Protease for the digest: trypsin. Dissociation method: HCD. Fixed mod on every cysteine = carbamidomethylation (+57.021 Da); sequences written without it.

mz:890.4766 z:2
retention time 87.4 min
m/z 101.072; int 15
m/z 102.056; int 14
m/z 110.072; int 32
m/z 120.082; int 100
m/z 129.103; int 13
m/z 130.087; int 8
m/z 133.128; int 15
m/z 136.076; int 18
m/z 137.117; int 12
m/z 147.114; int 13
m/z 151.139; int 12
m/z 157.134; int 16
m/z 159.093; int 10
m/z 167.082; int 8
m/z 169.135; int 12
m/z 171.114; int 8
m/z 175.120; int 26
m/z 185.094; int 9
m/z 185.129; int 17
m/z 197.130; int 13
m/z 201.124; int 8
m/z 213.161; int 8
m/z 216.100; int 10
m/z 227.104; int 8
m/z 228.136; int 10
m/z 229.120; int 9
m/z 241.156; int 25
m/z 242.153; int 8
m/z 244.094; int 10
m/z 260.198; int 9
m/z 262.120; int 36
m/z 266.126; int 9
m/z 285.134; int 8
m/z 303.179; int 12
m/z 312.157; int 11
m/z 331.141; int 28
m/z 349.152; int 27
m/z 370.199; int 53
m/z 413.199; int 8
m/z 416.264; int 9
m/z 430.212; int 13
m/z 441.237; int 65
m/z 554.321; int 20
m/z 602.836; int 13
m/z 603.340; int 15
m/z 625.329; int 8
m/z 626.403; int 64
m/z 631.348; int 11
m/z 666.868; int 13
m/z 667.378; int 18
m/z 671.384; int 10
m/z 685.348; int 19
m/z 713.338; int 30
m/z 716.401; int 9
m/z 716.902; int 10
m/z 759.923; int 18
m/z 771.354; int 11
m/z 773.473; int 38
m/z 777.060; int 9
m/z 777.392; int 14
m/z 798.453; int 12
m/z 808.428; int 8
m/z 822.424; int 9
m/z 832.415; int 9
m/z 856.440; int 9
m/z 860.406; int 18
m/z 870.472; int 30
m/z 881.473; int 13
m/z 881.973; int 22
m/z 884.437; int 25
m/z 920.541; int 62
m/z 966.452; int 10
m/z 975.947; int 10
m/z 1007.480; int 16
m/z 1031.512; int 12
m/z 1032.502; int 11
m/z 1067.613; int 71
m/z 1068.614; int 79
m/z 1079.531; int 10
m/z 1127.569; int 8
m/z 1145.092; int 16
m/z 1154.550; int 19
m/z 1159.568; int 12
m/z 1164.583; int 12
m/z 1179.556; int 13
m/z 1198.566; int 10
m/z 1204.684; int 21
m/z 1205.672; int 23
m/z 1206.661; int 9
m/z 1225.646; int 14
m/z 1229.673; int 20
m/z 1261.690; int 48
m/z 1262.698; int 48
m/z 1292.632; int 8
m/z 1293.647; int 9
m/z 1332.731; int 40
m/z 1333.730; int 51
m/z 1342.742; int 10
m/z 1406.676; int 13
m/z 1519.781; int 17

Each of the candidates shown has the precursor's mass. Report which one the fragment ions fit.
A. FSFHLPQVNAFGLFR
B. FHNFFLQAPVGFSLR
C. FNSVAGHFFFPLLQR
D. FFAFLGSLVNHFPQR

Choose C, FNSVAGHFFFPLLQR. Number of matched b and y ions: 3 for A, 2 for B, 20 for C and 2 for D.

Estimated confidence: secure, 99%
Ion assignments: 101.07 Q immonium, 110.07 H immonium, 120.08 F immonium, 171.11 VA internal, 175.12 y1, 228.14 VAG internal, 242.15 LQ internal, 262.12 b2, 266.13 AGH internal, 285.13 HF internal, 303.18 y2, 331.14 b3-H2O, 349.15 b3, 413.20 AGHF internal, 416.26 y3, 430.21 b4-H2O, 602.84 y9++, 603.34 y9++ iso1, 626.40 y5, 631.35 y10++, 666.87 y11++, 685.35 a7, 713.34 b7, 716.40 y12++, 716.90 y12++ iso1, 759.92 y13++, 773.47 y6, 808.43 y14-NH3++, 832.42 a8, 860.41 b8, 881.47 p-H2O++, 881.97 p-H2O++ iso1, 920.54 y7, 1007.48 b9, 1067.61 y8, 1068.61 y8 iso1, 1154.55 b10, 1261.69 y10, 1262.70 y10 iso1, 1332.73 y11, 1333.73 y11 iso1